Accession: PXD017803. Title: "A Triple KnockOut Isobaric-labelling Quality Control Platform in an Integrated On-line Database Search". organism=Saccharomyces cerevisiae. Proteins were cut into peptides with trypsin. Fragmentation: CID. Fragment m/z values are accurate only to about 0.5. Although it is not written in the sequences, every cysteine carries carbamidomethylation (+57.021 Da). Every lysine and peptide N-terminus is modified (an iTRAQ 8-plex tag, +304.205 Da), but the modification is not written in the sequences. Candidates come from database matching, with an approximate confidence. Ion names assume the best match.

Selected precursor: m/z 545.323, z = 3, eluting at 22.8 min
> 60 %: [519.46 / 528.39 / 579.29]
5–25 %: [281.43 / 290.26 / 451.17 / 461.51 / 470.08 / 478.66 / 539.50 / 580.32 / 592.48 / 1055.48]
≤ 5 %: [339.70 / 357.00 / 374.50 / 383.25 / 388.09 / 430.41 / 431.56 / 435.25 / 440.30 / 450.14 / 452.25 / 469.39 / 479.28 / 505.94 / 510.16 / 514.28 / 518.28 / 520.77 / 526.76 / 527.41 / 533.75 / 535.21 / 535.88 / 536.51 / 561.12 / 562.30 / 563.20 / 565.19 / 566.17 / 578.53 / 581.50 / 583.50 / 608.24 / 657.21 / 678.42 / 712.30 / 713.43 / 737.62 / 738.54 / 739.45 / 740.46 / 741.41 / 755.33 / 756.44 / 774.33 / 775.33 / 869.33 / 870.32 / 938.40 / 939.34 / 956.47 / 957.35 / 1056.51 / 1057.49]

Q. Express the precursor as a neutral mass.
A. Taking the proton mass 1.00728 off the m/z and then multiplying by 3 gives 1632.947 Da.

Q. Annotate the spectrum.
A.
y2^2: 290.26
y3^2: 339.70
y4^2: 383.25
y5^2: 440.30
y1: 451.17
y1 iso1: 452.25
b6^2: 478.66
b7-H2O^2: 519.46
b7^2: 528.39
precursor-H2O^3: 539.50
y2-NH3: 562.30
y2-NH3 iso1: 563.20
y2: 579.29
b8^2: 592.48
b3: 608.24
b4: 755.33
b4 iso1: 756.44
b6-H2O: 938.40
b6-H2O iso1: 939.34
b6: 956.47
b7: 1055.48
b7 iso1: 1056.51

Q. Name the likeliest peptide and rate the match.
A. GFVFNSVQK
Estimated probability: 99%
Competing matches: n/a

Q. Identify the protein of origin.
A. Nucleoporin NUP60 (NUP60, P39705), residues 468 to 476.

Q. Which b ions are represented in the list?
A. b3, b4, b6, b7 and b8.

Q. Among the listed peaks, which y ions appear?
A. y1, y2, y3, y4 and y5.